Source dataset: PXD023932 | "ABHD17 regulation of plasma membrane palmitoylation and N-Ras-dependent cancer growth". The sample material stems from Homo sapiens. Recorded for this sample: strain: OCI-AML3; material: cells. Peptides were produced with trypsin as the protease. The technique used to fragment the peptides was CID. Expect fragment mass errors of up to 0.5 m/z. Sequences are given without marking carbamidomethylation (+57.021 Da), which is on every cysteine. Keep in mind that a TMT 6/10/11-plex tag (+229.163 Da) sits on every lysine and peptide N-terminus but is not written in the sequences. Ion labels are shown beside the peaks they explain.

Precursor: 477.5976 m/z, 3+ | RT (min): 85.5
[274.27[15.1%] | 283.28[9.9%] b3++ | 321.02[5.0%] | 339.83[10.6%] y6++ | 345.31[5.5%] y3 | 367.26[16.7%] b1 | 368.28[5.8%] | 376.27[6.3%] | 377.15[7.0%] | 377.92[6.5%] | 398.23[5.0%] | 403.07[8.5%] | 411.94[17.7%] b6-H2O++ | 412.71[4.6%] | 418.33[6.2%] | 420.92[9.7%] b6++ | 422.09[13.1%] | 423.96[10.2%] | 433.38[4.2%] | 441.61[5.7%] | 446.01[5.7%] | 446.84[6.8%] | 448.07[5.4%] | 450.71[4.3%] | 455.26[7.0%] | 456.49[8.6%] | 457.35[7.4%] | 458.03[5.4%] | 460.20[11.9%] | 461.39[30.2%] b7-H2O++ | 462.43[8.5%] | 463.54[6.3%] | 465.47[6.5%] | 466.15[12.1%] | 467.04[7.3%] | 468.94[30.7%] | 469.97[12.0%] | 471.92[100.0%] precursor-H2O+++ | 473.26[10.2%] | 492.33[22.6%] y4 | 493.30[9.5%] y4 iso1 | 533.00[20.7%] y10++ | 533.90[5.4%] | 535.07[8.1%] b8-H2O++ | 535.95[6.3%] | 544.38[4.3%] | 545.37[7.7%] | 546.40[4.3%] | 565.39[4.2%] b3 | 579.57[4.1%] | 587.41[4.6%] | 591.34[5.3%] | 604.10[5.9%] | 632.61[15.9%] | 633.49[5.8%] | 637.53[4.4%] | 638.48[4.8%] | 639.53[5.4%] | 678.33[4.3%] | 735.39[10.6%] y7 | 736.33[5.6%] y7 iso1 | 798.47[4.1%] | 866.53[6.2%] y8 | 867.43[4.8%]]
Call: HPTMGSVFIGR (very strong)
Elemental formula: C61[13C]4H104N17[15N]O16S
Mass error: +0.5 ppm
Cleavages seen: 7 of 10
Protein: Caspase-1 (CASP1, P29466)
Position in protein: 342-352
Protein's organism: Homo sapiens
Neutral mass: 1429.771 Da
Order taken from the database: P2-T3, I9-R11